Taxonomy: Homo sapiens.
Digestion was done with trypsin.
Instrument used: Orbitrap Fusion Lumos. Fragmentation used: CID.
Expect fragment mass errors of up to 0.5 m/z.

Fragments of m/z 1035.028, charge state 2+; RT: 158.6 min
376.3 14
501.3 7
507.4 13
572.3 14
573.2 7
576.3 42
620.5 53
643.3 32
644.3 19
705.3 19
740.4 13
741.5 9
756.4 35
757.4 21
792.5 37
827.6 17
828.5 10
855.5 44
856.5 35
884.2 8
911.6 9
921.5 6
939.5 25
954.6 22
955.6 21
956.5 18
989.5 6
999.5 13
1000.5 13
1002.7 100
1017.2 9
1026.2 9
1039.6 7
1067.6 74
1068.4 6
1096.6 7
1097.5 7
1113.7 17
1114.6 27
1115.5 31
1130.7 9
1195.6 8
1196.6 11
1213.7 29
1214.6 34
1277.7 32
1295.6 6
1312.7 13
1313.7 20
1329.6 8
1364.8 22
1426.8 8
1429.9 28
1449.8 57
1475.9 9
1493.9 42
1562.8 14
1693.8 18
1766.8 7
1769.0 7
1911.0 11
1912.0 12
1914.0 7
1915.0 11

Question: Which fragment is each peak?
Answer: 376.3 [y1] | 507.4 [y2] | 576.3 [b3] | 620.5 [y3] | 705.3 [b4] | 792.5 [y5] | 911.6 [a6] | 921.5 [b6-H2O] | 939.5 [b6] | 1002.7 [y7] | 1026.2 [precursor-H2O²⁺] | 1039.6 [a7] | 1067.6 [b7] | 1068.4 [b7 M+1] | 1113.7 [y8-NH3] | 1130.7 [y8] | 1277.7 [y9 or b9] | 1364.8 [y10] | 1449.8 [b11] | 1475.9 [y11-H2O] | 1493.9 [y11] | 1562.8 [b12] | 1693.8 [b13] | 1769.0 [y13]

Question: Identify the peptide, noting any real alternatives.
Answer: (+229.16)-AC(+57.02)DESFQPLGDIMK(+229.16)
How sure: 0.99

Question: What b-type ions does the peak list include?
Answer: b3, b4, b6, b7, b11, b12 and b13.